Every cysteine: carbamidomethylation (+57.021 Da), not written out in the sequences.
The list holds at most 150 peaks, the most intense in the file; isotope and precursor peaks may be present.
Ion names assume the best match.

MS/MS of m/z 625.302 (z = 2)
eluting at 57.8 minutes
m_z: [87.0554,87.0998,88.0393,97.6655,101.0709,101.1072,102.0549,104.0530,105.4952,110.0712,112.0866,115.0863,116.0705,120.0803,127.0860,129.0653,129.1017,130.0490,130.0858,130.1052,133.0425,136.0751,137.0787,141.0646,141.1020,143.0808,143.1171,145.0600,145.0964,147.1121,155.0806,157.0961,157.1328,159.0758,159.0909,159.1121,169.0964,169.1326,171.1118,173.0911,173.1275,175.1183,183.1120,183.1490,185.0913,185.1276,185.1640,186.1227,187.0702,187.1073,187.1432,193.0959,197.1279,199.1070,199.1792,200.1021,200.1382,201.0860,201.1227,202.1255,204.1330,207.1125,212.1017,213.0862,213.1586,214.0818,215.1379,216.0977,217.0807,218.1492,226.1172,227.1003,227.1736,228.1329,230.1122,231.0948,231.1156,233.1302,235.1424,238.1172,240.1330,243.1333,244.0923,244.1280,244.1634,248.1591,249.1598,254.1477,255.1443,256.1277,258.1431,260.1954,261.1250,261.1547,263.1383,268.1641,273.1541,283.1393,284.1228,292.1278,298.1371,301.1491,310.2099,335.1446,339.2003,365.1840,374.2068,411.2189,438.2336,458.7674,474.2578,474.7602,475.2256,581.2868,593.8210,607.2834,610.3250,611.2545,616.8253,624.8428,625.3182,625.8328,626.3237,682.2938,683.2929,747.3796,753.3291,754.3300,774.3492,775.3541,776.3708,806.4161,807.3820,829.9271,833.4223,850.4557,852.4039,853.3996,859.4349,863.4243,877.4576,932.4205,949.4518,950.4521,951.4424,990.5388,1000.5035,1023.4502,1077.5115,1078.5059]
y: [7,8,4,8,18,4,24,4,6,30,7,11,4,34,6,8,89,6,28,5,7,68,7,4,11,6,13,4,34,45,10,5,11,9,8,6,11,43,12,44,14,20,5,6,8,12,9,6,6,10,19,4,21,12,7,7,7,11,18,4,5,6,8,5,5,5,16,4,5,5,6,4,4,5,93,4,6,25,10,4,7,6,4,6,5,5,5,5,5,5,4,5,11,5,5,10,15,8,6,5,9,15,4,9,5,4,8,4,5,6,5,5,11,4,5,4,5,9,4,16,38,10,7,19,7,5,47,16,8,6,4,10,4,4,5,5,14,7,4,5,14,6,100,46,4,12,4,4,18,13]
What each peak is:
y1 +R: 175.1183
y2 +C: 335.1446
y4 +FE: 611.2545
y5 +A: 682.2938
y6 +A: 753.3291
y7 +V: 852.4039
y8 +P: 949.4518
y8^2+: 475.2256
y10 +GA: 1077.5115
b2 +TA: 173.0911
b3 +G: 230.1122
b4 +A: 301.1491
y8-17: 932.4205
b2-18: 155.0806
b3-18: 212.1017
b4-18: 283.1393
a2: 145.0964
a4: 273.1541
int. AGA: 200.1021
int. GAP: 226.1172
int. APV: 268.1641
int. APVA: 339.2003
E immonium: 102.0549
R-17 immonium: 112.0866
F immonium: 120.0803
C(cam) immonium: 133.0425
b3 isotope: 231.1156
y5 isotope: 683.2929
y6 isotope: 754.3300
y7 isotope: 853.3996
y8 isotope: 950.4521
y10 isotope: 1078.5059
Sequence: TAGAPVAAFECR
Reliability: confident, 99%
Not ruled out: -
Modifications: only the fixed ones | Molecular formula: C53H84N16O17S | Calculated mass: 1248.5921 Da | Explained intensity: 37% | Bonds covered: 9 of 11

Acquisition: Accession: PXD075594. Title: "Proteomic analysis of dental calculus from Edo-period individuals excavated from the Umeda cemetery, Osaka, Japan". Calculus (<10 mg) decalcified with EDTA (Tryps-IN protocol); EDTA supernatant and washed pellet fractions digested with trypsin and Lys-C, C18 StageTip cleanup; LC-MS/MS on Orbitrap Q Exactive Plus. Experimental condition: organism: Homo sapiens; material: dental calculus (archaeological). Proteins were digested with trypsin. Tandem mass spectra were obtained on Q Exactive Plus by means of HCD fragmentation.